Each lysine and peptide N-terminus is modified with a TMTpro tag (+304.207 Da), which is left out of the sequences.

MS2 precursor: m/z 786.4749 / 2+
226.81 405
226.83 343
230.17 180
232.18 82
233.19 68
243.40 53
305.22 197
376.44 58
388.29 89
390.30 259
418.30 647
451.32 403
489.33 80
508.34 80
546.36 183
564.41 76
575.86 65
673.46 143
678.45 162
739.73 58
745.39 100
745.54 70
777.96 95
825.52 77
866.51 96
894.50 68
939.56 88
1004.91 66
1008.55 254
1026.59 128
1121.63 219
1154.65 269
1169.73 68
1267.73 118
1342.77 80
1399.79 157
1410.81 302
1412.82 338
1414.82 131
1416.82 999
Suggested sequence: IQSGGFNLK
Probability: 99%
Modified residues: only the fixed ones
Calculated mass: 1570.9328 Da
Matched intensity: 44%
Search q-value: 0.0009
Order not fixed by the main ion series: none
Assigned peaks:
451.32 → y1
564.41 → y2
678.45 → y3
825.52 → y4
939.56 → y6
1026.59 → y7
1154.65 → y8
418.30 → b1
546.36 → b2
894.50 → b6
1008.55 → b7
1121.63 → b8
390.30 → a1
866.51 → a6
777.96 → p-NH3^2
305.22 → intact tag

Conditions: Proteins were subjected to digestion with trypsin. Spectra were acquired on Orbitrap Fusion Lumos.